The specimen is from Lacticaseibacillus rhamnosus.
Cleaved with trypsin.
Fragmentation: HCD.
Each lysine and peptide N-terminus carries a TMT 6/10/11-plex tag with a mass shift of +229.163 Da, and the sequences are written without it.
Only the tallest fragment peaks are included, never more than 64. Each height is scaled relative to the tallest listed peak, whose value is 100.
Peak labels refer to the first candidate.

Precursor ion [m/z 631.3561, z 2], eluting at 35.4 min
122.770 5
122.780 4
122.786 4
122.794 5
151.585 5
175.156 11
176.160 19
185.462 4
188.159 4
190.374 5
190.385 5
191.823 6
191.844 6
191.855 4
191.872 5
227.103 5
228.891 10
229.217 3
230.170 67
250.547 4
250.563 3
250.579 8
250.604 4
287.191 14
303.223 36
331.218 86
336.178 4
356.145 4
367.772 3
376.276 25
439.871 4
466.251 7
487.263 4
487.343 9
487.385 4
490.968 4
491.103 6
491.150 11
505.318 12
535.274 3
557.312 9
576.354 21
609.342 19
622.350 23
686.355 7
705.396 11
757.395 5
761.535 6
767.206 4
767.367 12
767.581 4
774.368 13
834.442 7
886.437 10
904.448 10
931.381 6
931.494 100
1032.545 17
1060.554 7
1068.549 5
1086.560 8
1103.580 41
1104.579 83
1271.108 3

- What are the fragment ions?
  m/z 376.276: y1 +K
m/z 505.318: y2 +E
m/z 576.354: y3 +A
m/z 705.396: y4 +E
m/z 834.442: y5 +E
m/z 931.494: y6 +P
m/z 466.251: y6²⁺
m/z 331.218: b1 +T
m/z 557.312: b3 +PE
m/z 686.355: b4 +E
m/z 757.395: b5 +A
m/z 886.437: b6 +E
m/z 303.223: a1
m/z 622.350: prec-H2O²⁺
m/z 227.103: int(PE)
m/z 356.145: int(PEE)
m/z 230.170: tag ion

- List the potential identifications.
  1. TPEEAEK | 0.99

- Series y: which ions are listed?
  y1, y2, y3, y4, y5 and y6.

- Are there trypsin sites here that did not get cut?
  None were missed.